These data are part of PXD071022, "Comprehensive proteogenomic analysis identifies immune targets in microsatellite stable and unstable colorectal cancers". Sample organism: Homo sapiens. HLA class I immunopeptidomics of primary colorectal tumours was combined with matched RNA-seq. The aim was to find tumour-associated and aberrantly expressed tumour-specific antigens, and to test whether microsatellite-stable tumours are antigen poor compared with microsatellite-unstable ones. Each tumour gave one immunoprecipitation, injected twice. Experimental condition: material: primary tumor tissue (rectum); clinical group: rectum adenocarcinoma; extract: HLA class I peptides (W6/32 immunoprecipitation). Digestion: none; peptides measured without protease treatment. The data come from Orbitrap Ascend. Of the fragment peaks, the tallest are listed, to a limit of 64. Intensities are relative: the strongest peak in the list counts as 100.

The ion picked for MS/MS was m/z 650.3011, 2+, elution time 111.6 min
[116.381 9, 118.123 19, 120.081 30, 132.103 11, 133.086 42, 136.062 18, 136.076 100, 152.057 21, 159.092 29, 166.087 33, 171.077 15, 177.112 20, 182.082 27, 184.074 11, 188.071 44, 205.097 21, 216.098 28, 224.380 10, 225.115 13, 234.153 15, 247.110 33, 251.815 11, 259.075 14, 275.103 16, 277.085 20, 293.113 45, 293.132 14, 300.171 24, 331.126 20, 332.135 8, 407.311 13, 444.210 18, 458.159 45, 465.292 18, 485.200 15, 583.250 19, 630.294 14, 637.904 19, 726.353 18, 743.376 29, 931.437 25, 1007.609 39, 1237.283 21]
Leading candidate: NTDLWIVM[+15.9949]EY
Confidence in the match: firm, 99%
Alternatives: nothing close
Mods: oxidation on M8; Chemical formula: C59H86N12O19S; Theoretical neutral mass: 1298.5853 Da; Error: +1.8 ppm; Intensity explained: 37%; Backbone bonds with an ion: 7 of 9; Observed mass: 1298.588 Da
Peak labels:
[116.381 9 ?, 118.123 19 ?, 120.081 30 ?, 132.103 11 ?, 133.086 42 ?, 136.062 18 ?, 136.076 100 Imm-Y, 152.057 21 ?, 159.092 29 Imm-W, 166.087 33 ?, 171.077 15 ?, 177.112 20 ?, 182.082 27 y1, 184.074 11 ?, 188.071 44 ?, 205.097 21 ?, 216.098 28 b2, 224.380 10 ?, 225.115 13 ?, 234.153 15 ?, 247.110 33 ?, 251.815 11 ?, 259.075 14 ?, 275.103 16 ?, 277.085 20 ?, 293.113 45 y2-H2O, 293.132 14 ?, 300.171 24 ?, 331.126 20 b3, 332.135 8 ?, 407.311 13 ?, 444.210 18 b4, 458.159 45 y3, 465.292 18 ?, 485.200 15 ?, 583.250 19 ?, 630.294 14 b5, 637.904 19 ?, 726.353 18 b6-NH3, 743.376 29 b6, 931.437 25 ?, 1007.609 39 ?, 1237.283 21 ?]